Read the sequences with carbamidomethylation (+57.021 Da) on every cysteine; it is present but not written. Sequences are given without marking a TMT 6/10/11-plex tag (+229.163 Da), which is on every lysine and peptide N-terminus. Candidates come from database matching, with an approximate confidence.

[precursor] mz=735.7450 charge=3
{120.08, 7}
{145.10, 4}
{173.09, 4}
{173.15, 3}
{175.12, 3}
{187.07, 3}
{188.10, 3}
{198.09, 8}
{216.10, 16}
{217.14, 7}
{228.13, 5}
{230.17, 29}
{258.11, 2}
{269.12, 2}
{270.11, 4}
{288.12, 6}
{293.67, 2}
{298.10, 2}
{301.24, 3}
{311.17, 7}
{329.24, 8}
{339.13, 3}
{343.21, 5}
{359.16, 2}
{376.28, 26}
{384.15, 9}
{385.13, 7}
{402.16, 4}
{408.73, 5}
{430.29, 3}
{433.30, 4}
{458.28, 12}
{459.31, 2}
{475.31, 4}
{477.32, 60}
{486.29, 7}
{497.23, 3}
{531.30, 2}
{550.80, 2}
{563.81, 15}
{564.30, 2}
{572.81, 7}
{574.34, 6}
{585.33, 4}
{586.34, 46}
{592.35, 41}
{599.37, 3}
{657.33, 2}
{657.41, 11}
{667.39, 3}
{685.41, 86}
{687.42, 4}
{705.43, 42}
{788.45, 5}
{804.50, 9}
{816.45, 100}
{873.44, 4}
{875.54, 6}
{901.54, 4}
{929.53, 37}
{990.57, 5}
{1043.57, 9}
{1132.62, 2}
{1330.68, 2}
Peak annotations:
376.28  y1
477.32  y2
592.35  y3
705.43  y4
804.50  y5
875.54  y6
990.57  y7
329.24  b1
458.28  b2
586.34  b3
685.41  b4
816.45  b5
929.53  b6
1043.57  b7
1330.68  b10
459.31  y2-H2O
574.34  y3-H2O
687.42  y4-H2O
667.39  b4-H2O
301.24  a1
430.29  a2
657.41  a4
788.45  a5
901.54  a6
145.10  TA-CO internal
173.09  TA internal
187.07  AD internal
188.10  NT-CO internal
198.09  NT-H2O internal
216.10  NT internal
228.13  QV internal
258.11  EQ internal
270.11  TAD-H2O internal
288.12  TAD internal
359.16  TADA internal
402.16  NTAD internal
230.17  whole tag
Possible identities:
1. VEQVMINTADAVLDTK (firm, 99%)
Mods: only the fixed ones
Molecular formula: C90[13C]8H167N21[15N]2O31S
Theoretical neutral mass: 2204.2128 Da
Mass error: +0.2 ppm
Explained intensity: 84%
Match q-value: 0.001
Observed mass: 2204.213 Da

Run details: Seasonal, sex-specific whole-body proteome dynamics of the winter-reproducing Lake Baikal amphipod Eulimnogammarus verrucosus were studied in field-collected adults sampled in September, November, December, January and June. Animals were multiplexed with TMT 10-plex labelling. Conditions of this sample: organism: Eulimnogammarus verrucosus; material: whole body; setting: lake littoral, field collected. Cleaved with trypsin. The measurements were made on Q Exactive HF. Note that fragments of known charge are reported as if singly charged.